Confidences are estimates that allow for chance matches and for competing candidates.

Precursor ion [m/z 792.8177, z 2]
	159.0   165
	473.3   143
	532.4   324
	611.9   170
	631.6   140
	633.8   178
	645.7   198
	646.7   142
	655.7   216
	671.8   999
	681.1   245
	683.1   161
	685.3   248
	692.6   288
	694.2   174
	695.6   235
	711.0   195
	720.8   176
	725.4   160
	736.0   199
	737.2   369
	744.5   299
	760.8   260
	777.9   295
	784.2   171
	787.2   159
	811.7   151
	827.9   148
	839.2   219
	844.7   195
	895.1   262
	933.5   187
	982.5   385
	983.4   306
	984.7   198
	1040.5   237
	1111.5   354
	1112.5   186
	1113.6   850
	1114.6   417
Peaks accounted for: y5+ 681.1, y8+ +GDE 982.5, y9+ +E 1111.5, a2+ 159.0, parent-H2O++ 784.2, y8+ 13C 983.4, y9+ 13C 1112.5
Call: SVASEEGDEDFDER, toss-up
Neutral mass: 1583.621 Da

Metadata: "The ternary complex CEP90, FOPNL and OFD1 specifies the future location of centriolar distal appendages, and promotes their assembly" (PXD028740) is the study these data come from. Sample: Homo sapiens. Recorded for this sample: strain: HEK293 Flp-In T-REx; material: centrosome-nucleus complexes; extract: streptavidin pull-down (BioID). Digestion was done with trypsin. Fragmentation: CID; instrument: Orbitrap Fusion. Low-resolution MS/MS; allow 0.5 m/z on fragment masses.